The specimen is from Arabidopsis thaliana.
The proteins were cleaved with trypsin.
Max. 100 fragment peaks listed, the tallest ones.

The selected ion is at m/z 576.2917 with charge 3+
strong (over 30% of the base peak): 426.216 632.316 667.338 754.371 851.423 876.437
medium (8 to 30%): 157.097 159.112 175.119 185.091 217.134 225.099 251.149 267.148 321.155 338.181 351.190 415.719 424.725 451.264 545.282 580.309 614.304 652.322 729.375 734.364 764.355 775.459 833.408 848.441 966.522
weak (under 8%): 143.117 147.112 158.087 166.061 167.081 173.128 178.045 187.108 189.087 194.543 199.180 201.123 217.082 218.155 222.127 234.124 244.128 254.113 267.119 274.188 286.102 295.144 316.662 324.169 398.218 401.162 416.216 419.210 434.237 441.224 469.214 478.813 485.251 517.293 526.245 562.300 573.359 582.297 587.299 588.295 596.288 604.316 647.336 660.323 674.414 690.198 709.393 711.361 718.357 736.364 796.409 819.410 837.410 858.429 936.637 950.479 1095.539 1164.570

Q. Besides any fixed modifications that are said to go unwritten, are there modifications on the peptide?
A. No, none to report.

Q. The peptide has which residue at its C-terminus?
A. R (arginine).

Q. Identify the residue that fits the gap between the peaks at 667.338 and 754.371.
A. Taking the difference yields 87.033, in agreement with serine (S), residue mass 87.032.

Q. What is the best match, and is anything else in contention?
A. FFLHSPFPSSEIYR (99%)

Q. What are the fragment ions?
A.
157.097 → int SP-CO
167.081 → int SP-H2O
175.119 → y1
185.091 → int SP
189.087 → int SE-CO
217.082 → int SE
225.099 → int HS
251.149 → int LH
267.148 → a2
295.144 → b2
316.662 → b5++
321.155 → y2-NH3
338.181 → y2
398.218 → int FLH
401.162 → int PSSE
426.216 → y7++
434.237 → y3-NH3
451.264 → y3
485.251 → int FLHS
517.293 → a4
545.282 → b4
562.300 → y4-H2O
580.309 → y4
614.304 → b5-H2O
632.316 → b5
660.323 → y11++
667.338 → y5
711.361 → b6-H2O
729.375 → b6
736.364 → y6-H2O
754.371 → y6
833.408 → y7-H2O
848.441 → a7
851.423 → y7
858.429 → b7-H2O
876.437 → b7
1095.539 → y9
1164.570 → y10-H2O